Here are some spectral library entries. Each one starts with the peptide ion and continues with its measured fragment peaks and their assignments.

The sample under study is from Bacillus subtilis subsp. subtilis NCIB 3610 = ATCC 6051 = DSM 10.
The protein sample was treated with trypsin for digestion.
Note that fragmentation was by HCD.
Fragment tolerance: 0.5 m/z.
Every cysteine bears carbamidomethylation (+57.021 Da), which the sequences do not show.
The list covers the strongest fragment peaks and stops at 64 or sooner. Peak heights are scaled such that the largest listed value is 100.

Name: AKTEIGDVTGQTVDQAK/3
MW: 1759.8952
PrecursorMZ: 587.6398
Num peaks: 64
201.06 36
213.09 25
215.16 39
231.17 38 y4 2+
240.20 35
241.10 32
242.08 19
244.11 35
248.24 33
258.09 26
258.99 22
272.02 27
301.26 18
315.18 16
316.17 21
327.08 19
329.27 47
341.04 22
342.14 19
344.15 31
346.18 22 y3
355.05 18
357.27 19
370.13 18
373.22 47
386.28 22
387.06 18
395.12 19 y7 2+
396.14 22
408.09 21 b8 2+
413.01 23 b4-NH3
415.26 22
427.12 18
431.20 21
442.20 18
443.14 19 y4-H2O
454.10 17
455.99 29
458.24 56 b9 2+
459.18 19
461.24 69 y4
470.12 32
473.01 19
488.16 21
523.54 23 y10 2+
526.27 20 b5-NH3
529.28 17
540.99 20
542.12 17
543.10 24 b5 or y5-NH3
560.07 49 y5
561.21 21 y5 isotope
569.14 100
570.19 35
661.21 70 y6
715.24 41 b7
733.34 25
772.13 18
814.23 17 b8
828.47 17
846.40 42 y8
847.29 17 y8 isotope
903.06 18
962.50 17
Confidence in the match: confident, 99%

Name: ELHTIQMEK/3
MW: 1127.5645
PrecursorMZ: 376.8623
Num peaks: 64
203.05 9
215.11 12 a2
219.06 9
221.15 10
223.19 16
231.86 40
233.17 17
234.16 19
238.15 8
239.06 17
240.14 21
240.94 17
242.10 9
243.11 18 b2
251.19 42
252.87 13
258.14 47
259.23 16
260.22 16
261.35 14
262.18 86
265.79 21
267.11 18
274.73 63
276.08 31 y2
306.21 8
312.30 8
320.31 96
324.24 15
334.17 18
342.19 13
359.17 16
360.14 20
362.12 68 b3-H2O or b6 2+
363.05 16
373.28 8
380.13 60 b3
381.17 10 b3 isotope
407.17 42 y3
408.15 10 y3 isotope
417.25 12
419.15 18
435.07 21
436.16 17
445.15 46
446.15 9
462.13 21
463.17 64
464.21 16
465.23 8
480.23 74
481.24 20
493.23 31
502.24 27
517.16 10
518.20 100
519.23 15
535.14 11 y4
548.25 9
558.14 17
576.30 17
593.24 11
639.27 31
640.28 9
Confidence in the match: confident, 99%

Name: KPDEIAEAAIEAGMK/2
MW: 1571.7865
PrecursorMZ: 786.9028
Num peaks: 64
201.13 17
213.07 18
225.18 21
226.16 36 b2
227.08 14
229.07 17
235.15 16
242.13 21
243.11 16
246.41 15
258.05 14
260.17 88 y2-H2O
279.05 17
284.07 12
286.13 76
300.10 33
312.27 11
317.17 11 y3-H2O
323.17 17 b3-H2O
335.21 20 y3
340.06 19
341.21 16
342.10 34
357.99 21
371.18 74
372.11 14
381.22 11
385.17 13
389.18 56
395.22 12
399.22 48
406.13 37 y4
412.97 35
415.08 26
427.34 12
441.06 15
452.07 16 b4-H2O
454.91 19
456.17 12
463.58 12
480.14 15
500.13 34
502.21 17
510.08 24
528.20 100
535.23 15 y5
538.70 19
555.26 14 a5
556.30 13
559.16 71
613.19 24
623.28 14
641.18 31
672.34 57
719.35 24 y7
769.20 36
770.28 26
778.21 42 precursor-H2O 2+
790.31 23 y8
925.33 18 b9
926.35 12 b9 isotope
990.19 18
990.84 15
1053.49 31
Confidence in the match: confident, 99%

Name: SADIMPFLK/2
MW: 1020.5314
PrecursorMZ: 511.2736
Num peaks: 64
201.14 28
205.11 7
217.12 13
219.04 7
228.13 8
229.13 13
245.16 22
260.25 20 y2
261.20 8
274.12 67 b3
284.11 15
298.20 10
320.09 9
341.02 12
353.12 28
353.95 18
358.13 24
359.16 17
370.14 34
376.04 18
380.15 13
387.27 9
389.68 18
397.18 9
398.13 53
407.23 14 y3
412.09 9
417.28 9
418.24 13
424.14 7
426.17 19
427.08 9
448.13 9
465.17 11
466.16 31
482.41 8
483.20 25
488.03 22
489.20 20
493.20 20
502.37 8 precursor-H2O 2+
504.22 100 y4
505.29 37 y4 isotope
522.16 13
589.10 10
590.26 14
591.21 8
617.29 10
619.29 19
620.23 17
621.33 9
635.28 66 y5
636.23 14 y5 isotope
643.28 10
653.07 9
674.55 9
692.53 7
703.21 11
718.26 8
748.35 32 y6
749.37 9 y6 isotope
790.24 8
863.40 92 y7
864.50 31 y7 isotope
Confidence in the match: confident, 99%